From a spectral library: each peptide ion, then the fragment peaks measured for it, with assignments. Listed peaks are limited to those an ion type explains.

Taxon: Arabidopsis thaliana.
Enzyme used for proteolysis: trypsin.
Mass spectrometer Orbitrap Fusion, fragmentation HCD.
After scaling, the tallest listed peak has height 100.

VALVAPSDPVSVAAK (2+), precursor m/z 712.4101
129.10 / 2.7 <y1-H2O>; 143.12 / 7.5 <a2>; 147.11 / 3.8 <y1>; 171.11 / 26.0 <b2>; 185.17 / 9.4 <int. LV-CO>; 213.16 / 7.8 <int. LV>; 242.15 / 7.6 <int. VAA>; 284.20 / 60.2 <b3>; 300.12 / 6.5 <int. PSD>; 355.23 / 23.2 <int. ALVA>
383.27 / 11.4 <b4>; 475.29 / 5.9 <y5>; 485.77 / 16.1 <y10^2+>; 671.41 / 30.9 <y7>; 786.43 / 4.6 <y8>; 873.47 / 6.3 <y9>; 970.52 / 100.0 <y10>; 1041.56 / 47.0 <y11>; 1140.62 / 18.3 <y12>
Assignment confidence: 0.99